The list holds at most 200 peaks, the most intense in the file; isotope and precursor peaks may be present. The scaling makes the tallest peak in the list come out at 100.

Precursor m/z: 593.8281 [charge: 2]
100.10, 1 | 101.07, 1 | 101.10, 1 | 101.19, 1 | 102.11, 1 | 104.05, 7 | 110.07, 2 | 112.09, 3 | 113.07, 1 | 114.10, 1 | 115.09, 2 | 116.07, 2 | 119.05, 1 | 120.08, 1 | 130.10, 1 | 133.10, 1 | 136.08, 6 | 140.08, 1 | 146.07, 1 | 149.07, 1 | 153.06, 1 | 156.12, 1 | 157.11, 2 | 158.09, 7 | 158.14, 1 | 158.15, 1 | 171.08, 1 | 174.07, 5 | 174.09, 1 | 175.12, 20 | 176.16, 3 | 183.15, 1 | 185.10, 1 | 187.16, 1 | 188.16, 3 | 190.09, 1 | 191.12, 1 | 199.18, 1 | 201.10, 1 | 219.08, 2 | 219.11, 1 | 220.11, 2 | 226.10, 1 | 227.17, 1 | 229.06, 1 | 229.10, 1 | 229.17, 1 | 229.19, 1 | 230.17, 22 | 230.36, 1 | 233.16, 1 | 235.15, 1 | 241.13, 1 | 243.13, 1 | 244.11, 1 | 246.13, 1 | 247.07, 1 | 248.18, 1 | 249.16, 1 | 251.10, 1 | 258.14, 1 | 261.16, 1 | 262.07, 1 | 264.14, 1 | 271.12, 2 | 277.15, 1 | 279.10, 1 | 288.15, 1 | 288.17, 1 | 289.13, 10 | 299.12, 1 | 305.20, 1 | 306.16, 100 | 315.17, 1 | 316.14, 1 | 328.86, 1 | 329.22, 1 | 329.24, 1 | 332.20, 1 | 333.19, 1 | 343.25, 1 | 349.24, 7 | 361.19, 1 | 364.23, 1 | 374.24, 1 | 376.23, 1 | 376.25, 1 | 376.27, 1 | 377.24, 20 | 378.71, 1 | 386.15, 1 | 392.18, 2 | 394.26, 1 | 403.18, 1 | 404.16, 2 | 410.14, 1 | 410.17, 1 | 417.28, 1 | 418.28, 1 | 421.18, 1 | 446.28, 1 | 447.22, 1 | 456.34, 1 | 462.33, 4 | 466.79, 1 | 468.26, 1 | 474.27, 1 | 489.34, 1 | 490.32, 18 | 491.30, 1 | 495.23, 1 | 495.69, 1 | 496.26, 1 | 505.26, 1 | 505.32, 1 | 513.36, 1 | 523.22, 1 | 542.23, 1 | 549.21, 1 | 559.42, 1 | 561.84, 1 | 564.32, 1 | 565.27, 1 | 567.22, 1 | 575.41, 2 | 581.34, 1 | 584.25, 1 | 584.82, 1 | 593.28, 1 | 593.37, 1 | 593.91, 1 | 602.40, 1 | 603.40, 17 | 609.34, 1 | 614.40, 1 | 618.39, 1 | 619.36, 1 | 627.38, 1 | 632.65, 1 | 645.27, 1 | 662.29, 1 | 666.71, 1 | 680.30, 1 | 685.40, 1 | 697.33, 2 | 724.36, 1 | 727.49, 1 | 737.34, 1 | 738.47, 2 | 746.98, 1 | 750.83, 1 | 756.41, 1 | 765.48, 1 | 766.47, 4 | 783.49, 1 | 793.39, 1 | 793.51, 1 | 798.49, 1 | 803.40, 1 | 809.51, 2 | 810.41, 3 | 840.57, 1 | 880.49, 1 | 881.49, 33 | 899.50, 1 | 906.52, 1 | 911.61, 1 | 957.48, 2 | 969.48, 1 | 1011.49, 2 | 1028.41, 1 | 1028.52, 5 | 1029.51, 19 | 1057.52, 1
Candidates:
* [TMT6plex]-FILYDMR | 99%
Modified residues: a TMT 6/10/11-plex tag on the N-terminus
Elemental formula: C53[13C]4H88N11[15N]O13S
Theoretical neutral mass: 1185.6419 Da
Precursor mass error: -0.2 ppm
Matched intensity: 78%
Cleavages seen: 6 of 6
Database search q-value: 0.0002
From protein: ADF-H domain-containing protein (NEMVEDRAFT_v1g236760, A7RYS8)
Protein positions: 83-89
Protein's organism: Nematostella vectensis
Precursor neutral mass: 1185.642 Da
Residues the ladder does not order: none
Identified fragments: 175.12 (y1); 306.16 (y2); 421.18 (y3); 584.25 (y4); 697.33 (y5); 810.41 (y6); 377.24 (b1); 490.32 (b2); 603.40 (b3); 766.47 (b4); 881.49 (b5); 157.11 (y1-H2O); 158.09 (y1-NH3); 288.15 (y2-H2O); 289.13 (y2-NH3); 403.18 (y3-H2O); 404.16 (y3-NH3); 567.22 (y4-NH3); 680.30 (y5-NH3); 793.39 (y6-NH3); 349.24 (a1); 462.33 (a2); 575.41 (a3); 738.47 (a4); 584.82 (parent-H2O²⁺); 199.18 (int(IL-CO)); 219.08 (int(DM-CO)); 227.17 (int(IL)); 247.07 (int(DM)); 249.16 (int(LY-CO)); 251.10 (int(YD-CO)); 277.15 (int(LY)); 279.10 (int(YD)); 392.18 (int(LYD)); 410.14 (int(YDM)); 505.26 (int(ILYD)); 523.22 (int(LYDM)); 104.05 (immonium M); 112.09 (immonium R-NH3); 120.08 (immonium F); 136.08 (immonium Y); 230.17 (whole tag)

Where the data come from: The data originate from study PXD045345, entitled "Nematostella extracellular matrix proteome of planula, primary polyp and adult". Source species: Nematostella vectensis. The study defines the extracellular matrix proteome (matrisome) of the sea anemone Nematostella vectensis and how it changes across life stages. Decellularized mesoglea from planula larvae (3 dpf), primary polyps (10 dpf) and adults was analysed in biological triplicates by TMT9plex quantitative proteomics with high pH fractionation. Conditions of this sample: material: decellularized mesoglea (extracellular matrix). Peptides were produced with trypsin as the protease. Instrument | Q Exactive.